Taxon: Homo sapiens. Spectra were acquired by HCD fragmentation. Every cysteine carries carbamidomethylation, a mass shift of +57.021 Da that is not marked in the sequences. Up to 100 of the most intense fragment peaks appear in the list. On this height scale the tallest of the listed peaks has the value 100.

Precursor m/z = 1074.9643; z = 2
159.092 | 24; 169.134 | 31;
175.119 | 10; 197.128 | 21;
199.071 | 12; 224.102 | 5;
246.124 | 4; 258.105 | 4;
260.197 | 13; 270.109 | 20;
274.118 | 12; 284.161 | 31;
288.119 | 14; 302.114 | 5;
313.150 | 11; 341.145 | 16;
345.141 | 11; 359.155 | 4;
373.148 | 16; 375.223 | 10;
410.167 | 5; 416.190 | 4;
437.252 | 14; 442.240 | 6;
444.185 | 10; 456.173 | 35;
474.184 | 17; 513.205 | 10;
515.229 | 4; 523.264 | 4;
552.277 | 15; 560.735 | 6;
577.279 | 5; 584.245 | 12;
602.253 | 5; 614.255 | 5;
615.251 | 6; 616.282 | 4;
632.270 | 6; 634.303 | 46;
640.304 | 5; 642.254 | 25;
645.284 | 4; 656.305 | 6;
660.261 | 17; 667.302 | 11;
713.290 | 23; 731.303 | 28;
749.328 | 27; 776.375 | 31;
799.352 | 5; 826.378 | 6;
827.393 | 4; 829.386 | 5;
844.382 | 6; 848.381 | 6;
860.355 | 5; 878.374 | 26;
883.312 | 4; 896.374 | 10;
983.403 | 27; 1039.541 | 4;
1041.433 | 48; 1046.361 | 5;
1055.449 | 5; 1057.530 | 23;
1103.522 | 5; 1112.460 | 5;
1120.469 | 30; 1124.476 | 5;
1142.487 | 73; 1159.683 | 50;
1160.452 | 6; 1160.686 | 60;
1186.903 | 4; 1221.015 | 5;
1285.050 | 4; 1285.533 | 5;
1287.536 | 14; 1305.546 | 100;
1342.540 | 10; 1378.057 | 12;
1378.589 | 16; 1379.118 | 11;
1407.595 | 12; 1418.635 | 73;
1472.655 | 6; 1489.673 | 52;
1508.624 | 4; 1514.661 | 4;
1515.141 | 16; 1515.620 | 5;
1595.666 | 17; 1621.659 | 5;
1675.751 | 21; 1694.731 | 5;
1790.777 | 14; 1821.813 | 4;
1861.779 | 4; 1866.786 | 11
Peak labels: 159.092 = Imm-W | 199.071 = b2-H2O+ | 260.197 = y2+ | 270.109 = b3-H2O+ | 274.118 = internal-DW-CO | 288.119 = b3+ | 302.114 = internal-DW | 341.145 = b4-H2O+ | 345.141 = internal-SAAD | 359.155 = b4+ | 373.148 = internal-ADW | 375.223 = y3+ | 444.185 = internal-AADW | 456.173 = b5-H2O+ | 474.184 = b5+ | 577.279 = y5+ | 616.282 = y6-H2O+ | 632.270 = a6+ | 634.303 = y6+ | 642.254 = b6-H2O+ | 660.261 = b6+ | 713.290 = b7-H2O+ | 731.303 = b7+ | 749.328 = y7+ | 826.378 = b8-H2O+ | 844.382 = b8+ | 860.355 = y8-H2O+ | 878.374 = y8+ | 1041.433 = y9+ | 1124.476 = y10-H2O+ | 1142.487 = y10+ | 1287.536 = y11-H2O+ | 1305.546 = y11+ | 1418.635 = y12+ | 1472.655 = y13-NH3+ | 1489.673 = y13+ | 1515.620 = b13+ | 1675.751 = y14+ | 1790.777 = y15+
Best hit: ESAADWALYTYEDGSDDLK (prob. 99%)
Molecular formula: C94H133N21O37 | Monoisotopic mass: 2147.9171 Da | Precursor mass error: -1.4 ppm | Explained intensity: 56% | From protein: Drebrin (DBN1, Q16643) | Order not fixed by the main ion series: E1-A3, S15-D16, L18-K19